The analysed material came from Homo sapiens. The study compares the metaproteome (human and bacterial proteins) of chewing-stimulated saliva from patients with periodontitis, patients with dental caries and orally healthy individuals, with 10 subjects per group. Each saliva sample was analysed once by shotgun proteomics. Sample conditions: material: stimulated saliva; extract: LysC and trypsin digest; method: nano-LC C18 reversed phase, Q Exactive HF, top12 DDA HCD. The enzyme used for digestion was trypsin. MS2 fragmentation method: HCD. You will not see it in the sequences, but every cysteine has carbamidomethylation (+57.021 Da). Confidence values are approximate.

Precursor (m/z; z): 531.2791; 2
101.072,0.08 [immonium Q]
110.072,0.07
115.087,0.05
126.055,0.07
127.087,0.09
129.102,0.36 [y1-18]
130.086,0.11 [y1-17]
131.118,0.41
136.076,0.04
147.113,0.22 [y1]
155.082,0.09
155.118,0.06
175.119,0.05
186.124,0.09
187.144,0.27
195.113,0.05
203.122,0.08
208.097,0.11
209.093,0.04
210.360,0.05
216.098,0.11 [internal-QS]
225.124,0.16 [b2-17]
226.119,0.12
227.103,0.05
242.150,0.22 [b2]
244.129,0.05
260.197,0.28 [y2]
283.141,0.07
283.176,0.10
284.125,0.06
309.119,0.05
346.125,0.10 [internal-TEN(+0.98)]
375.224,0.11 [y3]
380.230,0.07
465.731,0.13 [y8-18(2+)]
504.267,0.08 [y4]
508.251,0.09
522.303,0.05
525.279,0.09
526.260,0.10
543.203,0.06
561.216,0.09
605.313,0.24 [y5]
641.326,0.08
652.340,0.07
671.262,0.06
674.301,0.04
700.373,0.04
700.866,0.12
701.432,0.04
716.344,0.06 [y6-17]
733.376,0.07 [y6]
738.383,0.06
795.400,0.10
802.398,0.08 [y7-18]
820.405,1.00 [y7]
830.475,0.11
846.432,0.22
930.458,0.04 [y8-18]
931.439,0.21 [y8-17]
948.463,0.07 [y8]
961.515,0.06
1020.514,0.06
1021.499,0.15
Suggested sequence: LQSQTEN(+0.98)LK, 0.99
Modifications: deamidation on N7
Molecular formula: C44H76N12O18
Explained intensity: 49%
Protein: Keratin, type II cytoskeletal 78 (KRT78, Q8N1N4)
Position in protein: 339-347
Measured neutral mass: 1060.544 Da
Stretches of unproven order: none